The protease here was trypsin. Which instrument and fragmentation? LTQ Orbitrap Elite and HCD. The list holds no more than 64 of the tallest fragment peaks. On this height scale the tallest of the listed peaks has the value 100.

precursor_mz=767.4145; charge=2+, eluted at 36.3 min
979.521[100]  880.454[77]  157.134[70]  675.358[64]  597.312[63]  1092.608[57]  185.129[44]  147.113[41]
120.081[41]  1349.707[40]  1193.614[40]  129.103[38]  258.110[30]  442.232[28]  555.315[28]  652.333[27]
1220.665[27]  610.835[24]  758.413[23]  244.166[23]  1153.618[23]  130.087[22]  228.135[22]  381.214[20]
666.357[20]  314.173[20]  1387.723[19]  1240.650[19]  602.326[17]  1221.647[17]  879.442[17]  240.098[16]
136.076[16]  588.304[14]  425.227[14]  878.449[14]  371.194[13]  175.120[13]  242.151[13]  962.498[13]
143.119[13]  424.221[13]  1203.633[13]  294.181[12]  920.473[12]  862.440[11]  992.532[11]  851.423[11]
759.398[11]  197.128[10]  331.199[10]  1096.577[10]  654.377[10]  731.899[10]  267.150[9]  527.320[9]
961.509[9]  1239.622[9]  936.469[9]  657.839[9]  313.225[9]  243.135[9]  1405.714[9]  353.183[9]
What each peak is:
147.113,y1 +K
294.181,y2 +F
381.214,y3 +S
880.454,y7
979.521,y8 +V
1092.608,y9 +L
1220.665,y10 +Q
610.835,y10^2
1349.707,y11 +E
675.358,y11^2
731.899,y12^2 +I
185.129,b2 +AI
314.173,b3 +E
442.232,b4 +Q
555.315,b5 +L
654.377,b6 +V
1153.618,b10
1240.650,b11 +S
1387.723,b12 +F
129.103,y1-H2O
130.087,y1-NH3
862.440,y7-H2O
961.509,y8-H2O
962.498,y8-NH3
1203.633,y10-NH3
602.326,y10-NH3^2
666.357,y11-H2O^2
424.221,b4-H2O
157.134,a2
527.320,a5
758.413,p-H2O^2
240.098,int. EQ-H2O
242.151,int. QL
243.135,int. IE
258.110,int. EQ
353.183,int. IEQ-H2O
371.194,int. IEQ
120.081,immonium F
Best match: AIEQLVLDRDSFK, 0.99
Mods: none
Chemical formula: C68H112N18O22
Theoretical neutral mass: 1532.8199 Da
Mass error: -3.5 ppm
Bond coverage: 9 of 12
Measured neutral mass: 1532.814 Da
Order taken from the database: L7-D10